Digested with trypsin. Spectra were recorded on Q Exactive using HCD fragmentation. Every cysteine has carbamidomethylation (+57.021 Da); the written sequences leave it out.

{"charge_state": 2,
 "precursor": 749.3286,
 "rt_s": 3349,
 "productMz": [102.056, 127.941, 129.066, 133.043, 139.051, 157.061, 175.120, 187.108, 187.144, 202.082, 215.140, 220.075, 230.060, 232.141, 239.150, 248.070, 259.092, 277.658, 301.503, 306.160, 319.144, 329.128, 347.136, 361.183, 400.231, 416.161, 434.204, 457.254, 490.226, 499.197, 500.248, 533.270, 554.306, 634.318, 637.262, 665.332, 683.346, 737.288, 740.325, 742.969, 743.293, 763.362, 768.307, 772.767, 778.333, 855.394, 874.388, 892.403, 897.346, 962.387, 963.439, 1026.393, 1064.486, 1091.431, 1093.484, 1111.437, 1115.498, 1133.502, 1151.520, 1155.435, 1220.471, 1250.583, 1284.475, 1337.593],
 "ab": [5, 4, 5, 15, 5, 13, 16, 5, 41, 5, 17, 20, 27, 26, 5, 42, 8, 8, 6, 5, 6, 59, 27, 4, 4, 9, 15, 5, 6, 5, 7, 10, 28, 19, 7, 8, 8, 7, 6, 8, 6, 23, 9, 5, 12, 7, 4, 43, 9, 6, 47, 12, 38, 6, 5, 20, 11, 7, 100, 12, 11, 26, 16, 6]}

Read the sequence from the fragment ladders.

Precursor neutral mass is 1496.643 Da (m/z 749.3286, charge state 2+).

y series, reading in from the C-terminus, initial value water plus a proton (19.018):
y1 175.120: +156.102 = R
y2 232.141: +57.021 = G
y4 434.204: +202.063 = tentatively A + M, or D + S, order unknown
y5 533.270: +99.066 = V
y6 634.318: +101.048 = T
y7 763.362: +129.044 = E
y8 892.403: +129.041 = E
y9 963.439: +71.036 = A
y10 1064.486: +101.047 = T
y11 1151.520: +87.034 = S
y12 1250.583: +99.063 = V
From the final y ion to the full peptide (MH+): 247.07 = tentatively C(+57.02) + S, order unknown

With a proton (1.007) as the starting point, the b ladder from the N-terminus reads:
b2 248.070: +247.063 = tentatively C(+57.02) + S, order unknown
b3 347.136: +99.066 = V

So far the sequence reads [247.063 Da]VSTAEETV[202.063 Da]GR, with masses in place of the unread parts.

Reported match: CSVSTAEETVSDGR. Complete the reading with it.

- C[Carbamidomethyl]S: calculated 247.063, observed 247.063
- SD: calculated 202.059, observed 202.063
Its calculated mass is 1496.641 Da, and the precursor gives 1496.643.

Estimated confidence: 0.99
Fragment assignments: y11 = 1151.520; b3-H2O = 329.128; y9 = 963.439; y8 = 892.403; b2 = 248.070; y10 = 1064.486; b3 = 347.136; b2-H2O = 230.060; y2 = 232.141; y12 = 1250.583; y7 = 763.362; a2 = 220.075; y6 = 634.318; y1 = 175.120; a1 = 133.043; y4 = 434.204; y5 = 533.270; b4-H2O = 416.161; int. EE = 259.092; y11-H2O = 1133.502; precursor-H2O++ = 740.325; a3 = 319.144; Imm-E = 102.056; int. SV = 187.108; y8-H2O = 874.388